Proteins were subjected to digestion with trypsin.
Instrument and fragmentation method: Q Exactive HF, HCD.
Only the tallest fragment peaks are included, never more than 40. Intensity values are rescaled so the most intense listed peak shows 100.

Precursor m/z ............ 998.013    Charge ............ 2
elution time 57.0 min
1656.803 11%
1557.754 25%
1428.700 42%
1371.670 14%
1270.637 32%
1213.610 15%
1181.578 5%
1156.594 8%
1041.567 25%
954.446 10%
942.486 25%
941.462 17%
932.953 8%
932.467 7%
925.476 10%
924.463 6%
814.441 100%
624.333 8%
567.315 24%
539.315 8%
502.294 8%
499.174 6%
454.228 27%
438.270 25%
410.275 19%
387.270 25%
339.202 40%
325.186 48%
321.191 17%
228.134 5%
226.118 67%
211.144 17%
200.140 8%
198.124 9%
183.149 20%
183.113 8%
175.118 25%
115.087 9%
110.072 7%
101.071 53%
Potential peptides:
* LPQVEGTGGDVQPSQDLVR (0.99)
PTMs: none
Chemical formula: C84H139N25O31
Calculated monoisotopic mass: 1994.0069 Da
Share of listed intensity explained: 96%
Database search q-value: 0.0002
Measured neutral mass: 1994.011 Da
Order not fixed by the main ion series: P13-Q15, L17-V18
Peaks accounted for:
Imm-Q 101.071
y1 175.118
a2 183.149
internal PQ-CO 198.124
internal QV-CO 200.140
b2 211.144
internal PQ 226.118
internal QV 228.134
b3-H2O 321.191
internal PQV 325.186
b3 339.202
y3 387.270
a4 410.275
b4 438.270
internal PQVE 454.228
y4 502.294
a5 539.315
b5 567.315
b6 624.333
y7 814.441
y8-NH3 925.476
y18-H2O++ 932.467
y18-NH3++ 932.953
y18++ 941.462
y8 942.486
b10 954.446
y9 1041.567
y10 1156.594
b12 1181.578
y11 1213.610
y12 1270.637
y13 1371.670
y14 1428.700
y15 1557.754
y16 1656.803